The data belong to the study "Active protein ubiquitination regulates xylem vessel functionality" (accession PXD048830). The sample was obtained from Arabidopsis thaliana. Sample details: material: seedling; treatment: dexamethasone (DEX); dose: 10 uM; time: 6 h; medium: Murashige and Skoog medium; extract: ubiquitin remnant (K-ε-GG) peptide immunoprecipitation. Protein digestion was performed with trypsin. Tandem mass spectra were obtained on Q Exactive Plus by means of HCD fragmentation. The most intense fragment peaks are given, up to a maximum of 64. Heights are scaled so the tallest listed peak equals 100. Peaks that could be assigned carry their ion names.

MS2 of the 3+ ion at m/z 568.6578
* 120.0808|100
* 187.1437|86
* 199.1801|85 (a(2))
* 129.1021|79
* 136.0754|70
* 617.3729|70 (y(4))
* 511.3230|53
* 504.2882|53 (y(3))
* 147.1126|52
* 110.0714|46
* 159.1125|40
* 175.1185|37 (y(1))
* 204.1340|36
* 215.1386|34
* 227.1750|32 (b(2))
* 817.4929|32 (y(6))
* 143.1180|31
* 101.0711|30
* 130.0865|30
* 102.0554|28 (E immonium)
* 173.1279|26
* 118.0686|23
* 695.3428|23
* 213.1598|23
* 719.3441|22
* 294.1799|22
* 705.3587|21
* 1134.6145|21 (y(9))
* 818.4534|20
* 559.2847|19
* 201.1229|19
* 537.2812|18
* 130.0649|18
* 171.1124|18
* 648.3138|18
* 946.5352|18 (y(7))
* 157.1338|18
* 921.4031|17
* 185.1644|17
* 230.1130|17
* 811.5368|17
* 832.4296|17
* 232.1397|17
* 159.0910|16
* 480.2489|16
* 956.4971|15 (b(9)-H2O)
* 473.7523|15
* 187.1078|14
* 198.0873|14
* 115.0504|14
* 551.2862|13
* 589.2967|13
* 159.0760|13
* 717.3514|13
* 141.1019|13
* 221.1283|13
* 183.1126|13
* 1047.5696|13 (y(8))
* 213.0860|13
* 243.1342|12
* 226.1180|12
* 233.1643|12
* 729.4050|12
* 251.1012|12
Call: LIETLSTESILSK[GG]R - 99%
Elemental formula: C73H130N20O26
Theoretical neutral mass: 1702.9465 Da
Observed mass: 1702.952 Da
Order not fixed by the main ion series: E3-L5, S9-I10, S12-K13